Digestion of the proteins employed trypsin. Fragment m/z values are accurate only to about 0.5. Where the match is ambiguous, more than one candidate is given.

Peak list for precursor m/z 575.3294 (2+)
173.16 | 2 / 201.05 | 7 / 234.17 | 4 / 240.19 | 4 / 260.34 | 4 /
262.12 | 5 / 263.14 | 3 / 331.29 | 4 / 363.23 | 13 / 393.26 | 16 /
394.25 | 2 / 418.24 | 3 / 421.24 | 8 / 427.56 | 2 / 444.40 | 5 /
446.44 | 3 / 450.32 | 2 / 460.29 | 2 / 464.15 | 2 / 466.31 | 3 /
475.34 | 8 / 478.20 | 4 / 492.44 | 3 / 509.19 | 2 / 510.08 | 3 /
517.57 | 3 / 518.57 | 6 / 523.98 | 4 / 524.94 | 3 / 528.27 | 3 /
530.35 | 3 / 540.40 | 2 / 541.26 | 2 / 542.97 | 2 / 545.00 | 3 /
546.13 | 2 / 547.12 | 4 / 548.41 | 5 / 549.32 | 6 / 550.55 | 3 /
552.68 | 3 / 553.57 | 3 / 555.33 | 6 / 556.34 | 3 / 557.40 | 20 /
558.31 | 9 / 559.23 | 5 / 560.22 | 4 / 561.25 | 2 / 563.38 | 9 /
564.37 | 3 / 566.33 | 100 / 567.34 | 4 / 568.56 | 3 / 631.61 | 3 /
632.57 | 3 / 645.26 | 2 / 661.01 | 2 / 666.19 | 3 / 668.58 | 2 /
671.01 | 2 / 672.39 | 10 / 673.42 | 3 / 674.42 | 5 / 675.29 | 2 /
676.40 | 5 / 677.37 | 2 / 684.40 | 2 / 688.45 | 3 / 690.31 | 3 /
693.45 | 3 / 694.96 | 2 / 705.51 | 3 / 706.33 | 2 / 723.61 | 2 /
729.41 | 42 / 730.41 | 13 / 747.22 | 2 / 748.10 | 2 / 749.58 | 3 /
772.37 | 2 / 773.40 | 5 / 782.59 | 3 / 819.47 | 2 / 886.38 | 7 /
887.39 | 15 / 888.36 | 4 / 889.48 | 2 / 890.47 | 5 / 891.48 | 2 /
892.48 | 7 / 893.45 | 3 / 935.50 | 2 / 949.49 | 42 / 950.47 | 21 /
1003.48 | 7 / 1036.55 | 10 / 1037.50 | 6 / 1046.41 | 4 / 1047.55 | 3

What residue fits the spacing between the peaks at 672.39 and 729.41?
Gap: 57.02 | Match: glycine (G) | Residue mass: 57.02

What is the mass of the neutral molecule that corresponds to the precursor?
With 1.00728 as the proton mass, (m/z − 1.00728) × 2 = 1148.644 Da.

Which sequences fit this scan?
LSGYGVELAIK
Conf.: 99%
Alternative assignments: none found

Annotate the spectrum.
173.16 → a2
201.05 → b2
240.19 → b3-H2O
331.29 → y3
393.26 → a4
421.24 → b4
475.34 → y9^2+
478.20 → b5
555.33 → y5-H2O
566.33 → precursor-H2O^2+
672.39 → y6
673.42 → y6 iso1
729.41 → y7
730.41 → y7 iso1
819.47 → b8
890.47 → b9
891.48 → b9 iso1
892.48 → y8
893.45 → y8 iso1
949.49 → y9
950.47 → y9 iso1
1003.48 → b10
1036.55 → y10
1037.50 → y10 iso1

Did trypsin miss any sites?
None present.